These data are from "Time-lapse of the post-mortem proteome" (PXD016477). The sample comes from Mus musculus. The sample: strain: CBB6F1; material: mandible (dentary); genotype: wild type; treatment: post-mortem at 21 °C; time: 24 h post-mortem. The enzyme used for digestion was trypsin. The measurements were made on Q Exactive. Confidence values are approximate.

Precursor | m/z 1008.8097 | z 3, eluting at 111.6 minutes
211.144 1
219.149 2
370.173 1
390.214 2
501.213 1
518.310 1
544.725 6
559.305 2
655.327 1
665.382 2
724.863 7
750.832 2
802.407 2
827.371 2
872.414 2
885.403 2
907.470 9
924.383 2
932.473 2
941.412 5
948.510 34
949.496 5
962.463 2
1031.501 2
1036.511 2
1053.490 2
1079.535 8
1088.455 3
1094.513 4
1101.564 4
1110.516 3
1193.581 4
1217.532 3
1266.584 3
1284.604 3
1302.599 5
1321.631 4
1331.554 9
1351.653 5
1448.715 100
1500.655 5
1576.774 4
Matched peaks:
- 390.214: y3 +GWK
- 518.310: y4 +K
- 665.382: y5 +F
- 948.510: y7 +PW
- 1193.581: y9 +NM
- 1351.653: y11 +SA
- 1448.715: y12 +P
- 724.863: y12²⁺
- 1053.490: y18-H2O²⁺
- 1110.516: y19-H2O²⁺
- 219.149: a2
- 211.144: internal PI
- 370.173: internal PSAN
- 501.213: internal PSANM
- 559.305: internal PWFK
- 802.407: internal PWFKGW
Top candidate: FVPISGWNGDNM[Oxidation]LEPSANMPWFKGWK (prob. 65%) / FVP[Oxidation]ISGWNGDNMLEPSANMPWFKGWK (prob. 20%) / something unlisted (prob. 15%)
Too few site-determining ions to place the modification firmly.
From protein: Elongation factor 1-alpha 1 (Eef1a1, P10126)
Protein positions: 190-215
Organism: Mus musculus
Neutral mass: 3023.407 Da